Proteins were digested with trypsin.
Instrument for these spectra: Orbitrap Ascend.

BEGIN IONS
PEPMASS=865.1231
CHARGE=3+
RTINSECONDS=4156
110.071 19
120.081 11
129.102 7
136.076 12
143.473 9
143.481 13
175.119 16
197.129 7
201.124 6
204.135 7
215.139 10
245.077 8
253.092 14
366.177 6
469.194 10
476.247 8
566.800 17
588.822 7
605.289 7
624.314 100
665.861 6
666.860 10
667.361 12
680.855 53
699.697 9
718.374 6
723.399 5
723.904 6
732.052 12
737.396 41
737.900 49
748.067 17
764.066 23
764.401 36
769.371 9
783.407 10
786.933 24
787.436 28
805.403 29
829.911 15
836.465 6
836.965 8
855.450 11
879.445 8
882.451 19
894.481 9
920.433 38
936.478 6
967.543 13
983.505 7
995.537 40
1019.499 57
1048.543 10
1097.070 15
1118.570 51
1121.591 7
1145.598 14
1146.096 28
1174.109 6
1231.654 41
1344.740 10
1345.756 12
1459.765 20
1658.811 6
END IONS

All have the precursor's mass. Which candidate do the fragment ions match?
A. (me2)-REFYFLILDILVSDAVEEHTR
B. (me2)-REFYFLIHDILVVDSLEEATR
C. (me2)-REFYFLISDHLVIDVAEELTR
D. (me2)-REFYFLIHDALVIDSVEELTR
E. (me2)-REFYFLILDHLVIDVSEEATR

Option B. Ion matches (b and y): 3 for A, 13 for B, 4 for C, 5 for D and 8 for E.

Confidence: 85%
Fragment ions:
| m/z | ion |
|---|---|
| 175.12 | y1 |
| 476.25 | y4 |
| 605.29 | y5 |
| 718.37 | y6 |
| 805.40 | y7 |
| 920.43 | y8 |
| 1019.50 | y9 |
| 1118.57 | y10 |
| 1231.65 | y11 |
| 1344.74 | y12 |
| 1459.77 | y13 |
| 855.45 | y15(2+) |
| 624.31 | b4 |
| 366.18 | int. IHD |
| 110.07 | immonium H |
| 120.08 | immonium F |
| 136.08 | immonium Y |